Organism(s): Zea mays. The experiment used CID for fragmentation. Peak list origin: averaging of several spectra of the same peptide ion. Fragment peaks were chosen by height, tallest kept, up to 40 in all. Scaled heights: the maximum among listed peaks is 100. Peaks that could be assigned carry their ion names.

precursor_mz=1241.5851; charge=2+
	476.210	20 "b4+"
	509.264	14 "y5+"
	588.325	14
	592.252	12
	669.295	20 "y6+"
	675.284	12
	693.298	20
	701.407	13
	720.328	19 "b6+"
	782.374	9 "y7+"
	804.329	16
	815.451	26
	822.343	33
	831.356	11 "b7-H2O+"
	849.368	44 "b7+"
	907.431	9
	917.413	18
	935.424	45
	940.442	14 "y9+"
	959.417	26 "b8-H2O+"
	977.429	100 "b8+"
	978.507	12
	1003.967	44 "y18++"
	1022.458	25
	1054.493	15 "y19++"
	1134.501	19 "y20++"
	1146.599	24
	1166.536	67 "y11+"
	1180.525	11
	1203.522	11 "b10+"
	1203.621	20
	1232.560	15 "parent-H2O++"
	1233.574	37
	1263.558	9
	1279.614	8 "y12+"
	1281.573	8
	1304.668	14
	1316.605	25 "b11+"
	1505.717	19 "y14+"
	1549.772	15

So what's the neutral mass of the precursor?
Mass (neutral) 2481.156 Da, computed as (m/z − 1.00728) × 2.

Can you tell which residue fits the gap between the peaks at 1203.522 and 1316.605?
The gap equals 113.083 and corresponds to leucine or isoleucine (L/I), which has a residue mass of 113.084.

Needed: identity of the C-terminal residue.
K = lysine.

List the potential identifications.
  TLC[+57.0215]TPFEQPELPEGTLC[+57.0215]FASGK	99%